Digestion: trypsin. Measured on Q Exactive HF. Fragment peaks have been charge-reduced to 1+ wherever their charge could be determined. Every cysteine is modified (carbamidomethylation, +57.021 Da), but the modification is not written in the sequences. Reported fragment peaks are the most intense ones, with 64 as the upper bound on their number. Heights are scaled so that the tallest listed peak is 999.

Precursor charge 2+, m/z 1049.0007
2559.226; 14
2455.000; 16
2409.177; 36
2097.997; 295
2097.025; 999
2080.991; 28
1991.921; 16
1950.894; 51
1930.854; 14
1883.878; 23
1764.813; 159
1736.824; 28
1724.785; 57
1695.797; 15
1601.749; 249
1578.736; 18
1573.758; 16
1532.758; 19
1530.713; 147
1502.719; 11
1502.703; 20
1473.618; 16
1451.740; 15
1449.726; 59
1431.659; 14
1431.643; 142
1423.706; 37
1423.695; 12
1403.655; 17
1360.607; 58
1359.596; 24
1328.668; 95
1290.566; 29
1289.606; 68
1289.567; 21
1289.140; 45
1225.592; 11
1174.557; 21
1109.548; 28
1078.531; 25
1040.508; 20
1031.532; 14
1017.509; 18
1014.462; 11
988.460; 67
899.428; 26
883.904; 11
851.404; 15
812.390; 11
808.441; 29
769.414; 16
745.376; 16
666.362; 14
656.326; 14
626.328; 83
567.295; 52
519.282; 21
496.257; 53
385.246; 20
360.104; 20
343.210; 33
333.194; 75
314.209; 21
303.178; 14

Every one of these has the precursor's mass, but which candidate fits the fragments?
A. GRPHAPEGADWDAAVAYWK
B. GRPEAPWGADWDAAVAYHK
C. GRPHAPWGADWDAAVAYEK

A, sequence GRPHAPEGADWDAAVAYWK. Count of matched b and y ions: 18 for A, 3 for B and 4 for C.

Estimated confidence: 99%
Explained peaks: b16 = 1601.749, b17 = 1764.813, b15 = 1530.713, b14 = 1431.643, y2 = 333.194, b10 = 988.460, b13 = 1360.607, y3 = 496.257, y4 = 567.295, b18 = 1950.894, b12 13C = 1290.566, y7 = 808.441, y9 = 1109.548, a17 = 1736.824, y17 = 1883.878, b5 = 519.282, b12 = 1289.567, y14 = 1578.736, a14 = 1403.655, a16 = 1573.758, b7 = 745.376, y5 = 666.362, a15 = 1502.719